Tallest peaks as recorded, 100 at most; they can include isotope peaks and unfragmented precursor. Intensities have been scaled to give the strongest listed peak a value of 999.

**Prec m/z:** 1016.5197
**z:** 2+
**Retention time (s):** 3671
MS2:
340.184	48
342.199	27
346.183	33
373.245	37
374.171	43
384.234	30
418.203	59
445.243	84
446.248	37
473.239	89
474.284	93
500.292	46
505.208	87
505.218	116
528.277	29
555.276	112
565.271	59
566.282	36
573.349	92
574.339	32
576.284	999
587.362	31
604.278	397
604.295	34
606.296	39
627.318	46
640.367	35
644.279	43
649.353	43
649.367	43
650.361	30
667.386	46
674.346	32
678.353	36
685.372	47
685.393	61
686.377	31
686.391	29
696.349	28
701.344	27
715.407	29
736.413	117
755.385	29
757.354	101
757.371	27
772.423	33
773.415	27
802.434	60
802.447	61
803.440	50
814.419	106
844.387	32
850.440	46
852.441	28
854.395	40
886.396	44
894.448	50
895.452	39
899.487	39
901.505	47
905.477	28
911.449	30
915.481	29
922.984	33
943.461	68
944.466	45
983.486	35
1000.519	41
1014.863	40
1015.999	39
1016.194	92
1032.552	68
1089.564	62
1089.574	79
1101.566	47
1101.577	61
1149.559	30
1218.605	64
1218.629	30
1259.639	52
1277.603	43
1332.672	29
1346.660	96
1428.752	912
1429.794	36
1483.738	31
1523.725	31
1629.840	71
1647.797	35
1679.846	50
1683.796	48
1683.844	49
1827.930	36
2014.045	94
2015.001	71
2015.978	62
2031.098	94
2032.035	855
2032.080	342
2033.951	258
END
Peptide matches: {"MVN(-17.03)YIPIEGMVSQNVLNK": "more likely than not, 70%", "other": "less likely, 30%"}
Explained peaks: 374.17 = internal N(-17.03)YI, 473.24 = internal VN(-17.03)YI, 576.28 = a5, 587.36 = y5, 604.28 = b5, 627.32 = internal PIEGMV, 701.34 = b6, 715.41 = y6, 802.45 = y7, 814.42 = b7, 901.51 = y8, 943.46 = b8, 944.47 = b8 isotope, 1032.55 = y9, 1089.57 = y10, 1218.61 = y11, 1428.75 = y13, 2032.04 = prec

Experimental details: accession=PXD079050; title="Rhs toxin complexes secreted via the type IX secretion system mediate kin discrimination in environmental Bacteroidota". Sample from Chryseobacterium nematophagum. The digest was prepared with trypsin. The instrument used was timsTOF HT.